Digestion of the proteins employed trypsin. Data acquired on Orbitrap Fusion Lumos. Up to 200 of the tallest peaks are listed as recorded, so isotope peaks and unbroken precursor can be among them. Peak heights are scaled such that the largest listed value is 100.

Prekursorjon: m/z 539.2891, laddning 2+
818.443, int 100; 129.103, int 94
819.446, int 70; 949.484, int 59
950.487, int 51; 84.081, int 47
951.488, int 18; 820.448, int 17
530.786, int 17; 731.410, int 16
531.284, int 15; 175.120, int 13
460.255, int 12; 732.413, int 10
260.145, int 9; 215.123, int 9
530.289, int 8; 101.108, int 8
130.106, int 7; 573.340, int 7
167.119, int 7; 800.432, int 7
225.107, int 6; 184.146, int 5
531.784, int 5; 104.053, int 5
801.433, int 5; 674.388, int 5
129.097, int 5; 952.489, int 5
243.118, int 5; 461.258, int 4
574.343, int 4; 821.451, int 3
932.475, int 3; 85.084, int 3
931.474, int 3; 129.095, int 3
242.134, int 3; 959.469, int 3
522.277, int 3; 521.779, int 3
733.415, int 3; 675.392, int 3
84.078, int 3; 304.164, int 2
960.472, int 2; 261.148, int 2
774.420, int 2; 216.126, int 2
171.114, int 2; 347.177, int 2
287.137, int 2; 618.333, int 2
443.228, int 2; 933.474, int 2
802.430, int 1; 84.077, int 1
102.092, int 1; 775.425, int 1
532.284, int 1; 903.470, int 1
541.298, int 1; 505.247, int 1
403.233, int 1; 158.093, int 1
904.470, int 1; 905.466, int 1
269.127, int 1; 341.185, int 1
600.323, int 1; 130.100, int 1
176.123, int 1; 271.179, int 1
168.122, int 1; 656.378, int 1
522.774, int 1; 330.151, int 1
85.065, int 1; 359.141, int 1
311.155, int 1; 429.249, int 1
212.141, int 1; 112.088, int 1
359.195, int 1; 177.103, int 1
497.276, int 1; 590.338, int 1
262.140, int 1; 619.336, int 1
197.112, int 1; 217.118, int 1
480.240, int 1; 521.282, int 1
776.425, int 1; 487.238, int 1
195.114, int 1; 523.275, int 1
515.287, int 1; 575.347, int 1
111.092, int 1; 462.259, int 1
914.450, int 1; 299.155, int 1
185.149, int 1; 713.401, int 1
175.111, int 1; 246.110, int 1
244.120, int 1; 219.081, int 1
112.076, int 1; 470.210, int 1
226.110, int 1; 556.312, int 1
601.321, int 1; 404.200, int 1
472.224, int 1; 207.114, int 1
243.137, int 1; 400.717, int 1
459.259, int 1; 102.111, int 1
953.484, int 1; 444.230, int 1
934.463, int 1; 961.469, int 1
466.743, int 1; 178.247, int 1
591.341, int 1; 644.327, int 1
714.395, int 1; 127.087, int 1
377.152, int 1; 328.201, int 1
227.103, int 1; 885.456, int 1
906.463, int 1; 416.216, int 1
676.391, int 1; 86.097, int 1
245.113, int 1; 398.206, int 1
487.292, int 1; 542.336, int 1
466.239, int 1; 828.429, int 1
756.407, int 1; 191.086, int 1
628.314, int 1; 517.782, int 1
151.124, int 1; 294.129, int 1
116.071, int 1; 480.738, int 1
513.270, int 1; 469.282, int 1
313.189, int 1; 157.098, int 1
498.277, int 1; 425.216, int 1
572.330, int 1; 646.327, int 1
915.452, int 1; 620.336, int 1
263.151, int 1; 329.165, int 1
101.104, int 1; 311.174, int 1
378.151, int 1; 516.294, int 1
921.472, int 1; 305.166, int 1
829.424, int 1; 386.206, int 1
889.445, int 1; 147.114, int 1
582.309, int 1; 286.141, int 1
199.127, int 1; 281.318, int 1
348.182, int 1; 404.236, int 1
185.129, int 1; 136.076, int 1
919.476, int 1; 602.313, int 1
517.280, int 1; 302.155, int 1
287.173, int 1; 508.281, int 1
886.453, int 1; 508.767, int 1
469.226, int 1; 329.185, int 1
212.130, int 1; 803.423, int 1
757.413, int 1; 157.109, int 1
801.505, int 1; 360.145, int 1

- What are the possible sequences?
  1. KMSGTIGVER (prob. 0.99)

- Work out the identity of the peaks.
  175.12 y1; 304.16 y2; 403.23 y3; 460.26 y4; 573.34 y5; 287.17 y5++; 674.39 y6; 731.41 y7; 818.44 y8; 949.48 y9; 260.15 b2; 347.18 b3; 404.20 b4; 505.25 b5; 618.33 b6; 774.42 b8; 903.47 b9; 157.11 y1-H2O; 158.09 y1-NH3; 287.14 y2-NH3; 386.21 y3-NH3; 443.23 y4-NH3; 556.31 y5-NH3; 656.38 y6-H2O; 329.19 y6-NH3++; 713.40 y7-H2O; 800.43 y8-H2O; 400.72 y8-H2O++; 931.47 y9-H2O; 466.24 y9-H2O++; 242.13 b2-H2O; 243.12 b2-NH3; 329.17 b3-H2O; 330.15 b3-NH3; 487.24 b5-H2O; 600.32 b6-H2O; 756.41 b8-H2O; 885.46 b9-H2O; 101.11 a1; 590.34 a6; 530.29 parent-H2O++; 530.79 parent-NH3++; 129.10 int(GV-CO); 157.10 int(GV); 171.11 int(IG); 191.09 int(MS-CO); 219.08 int(MS); 246.11 int(SGT); 286.14 int(GVE); 359.20 int(SGTI); 377.15 int(MSGT); 84.08 imm K-NH3; 86.10 imm L/I; 104.05 imm M; 112.09 imm R-NH3; 85.08 imm K-NH3 13C; 102.11 a1 13C; 130.11 int(GV-CO) 13C; 176.12 y1 13C; 243.14 b2-H2O 13C; 244.12 b2-NH3 13C; 261.15 b2 13C; 305.17 y2 13C; 348.18 b3 13C; 404.24 y3 13C; 444.23 y4-NH3 13C; 461.26 y4 13C; 462.26 y4 13C2; 466.74 y9-H2O++ 13C; 531.28 parent-NH3++ 13C; 531.78 parent-NH3++ 13C2; 532.28 parent-NH3++ 13C3; 574.34 y5 13C; 575.35 y5 13C2; 591.34 a6 13C; 619.34 b6 13C; 620.34 b6 13C2; 675.39 y6 13C; 676.39 y6 13C2; 732.41 y7 13C; 733.42 y7 13C2; 757.41 b8-H2O 13C; 775.43 b8 13C; 776.43 b8 13C2; 801.43 y8-H2O 13C; 802.43 y8-H2O 13C2; 819.45 y8 13C; 820.45 y8 13C2; 821.45 y8 13C3; 886.45 b9-H2O 13C; 904.47 b9 13C; 905.47 b9 13C2; 906.46 b9 13C3; 932.48 y9-H2O 13C; 933.47 y9-H2O 13C2; 950.49 y9 13C; 951.49 y9 13C2; 952.49 y9 13C3

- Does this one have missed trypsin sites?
  1, located after K1.

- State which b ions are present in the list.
  b2, b3, b4, b5, b6, b8 and b9.

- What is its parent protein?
  Large ribosomal subunit protein bL19 (rplS, A0A0S3UJ76), residues 63 to 72.

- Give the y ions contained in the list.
  y1, y2, y3, y4, y5, y6, y7, y8 and y9.